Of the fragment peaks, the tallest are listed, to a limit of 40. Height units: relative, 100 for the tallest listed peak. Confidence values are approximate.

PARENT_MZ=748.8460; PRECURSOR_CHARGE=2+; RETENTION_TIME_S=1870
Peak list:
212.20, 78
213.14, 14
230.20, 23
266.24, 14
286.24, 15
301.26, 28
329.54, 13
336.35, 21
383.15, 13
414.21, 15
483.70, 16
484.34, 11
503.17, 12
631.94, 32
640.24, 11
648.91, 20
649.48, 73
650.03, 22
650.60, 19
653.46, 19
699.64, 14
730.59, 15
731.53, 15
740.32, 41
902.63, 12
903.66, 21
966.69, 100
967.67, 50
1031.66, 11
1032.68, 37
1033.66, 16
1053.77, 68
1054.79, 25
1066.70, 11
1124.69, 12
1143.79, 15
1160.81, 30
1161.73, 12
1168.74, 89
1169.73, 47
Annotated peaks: 653.46: y6+; 966.69: y9+; 1053.77: y10+; 1168.74: y11+; 230.20: b3+; 329.54: b4+; 212.20: b3-H2O+; 301.26: a4+; 967.67: y9+ iso1; 1054.79: y10+ iso1; 1169.73: y11+ iso1
Shortlist:
1. ASAVDSPESSSNFAK (prob. 90%)
Formula: C62H97N17O26
Monoisotopic mass: 1495.6791 Da
Bond coverage: 5 of 14
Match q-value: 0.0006
Measured neutral mass: 1495.677 Da

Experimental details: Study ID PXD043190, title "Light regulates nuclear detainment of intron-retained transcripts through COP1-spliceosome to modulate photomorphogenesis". The sample comes from Arabidopsis thaliana. Sample conditions: genotype: DCS4 overexpression (Flag tag); treatment: immunoprecipitation bait DCS4 (Flag tag). Protease for the digest: trypsin. Spectra were recorded on Orbitrap Fusion using HCD fragmentation. Low-resolution MS/MS; allow 0.5 m/z on fragment masses.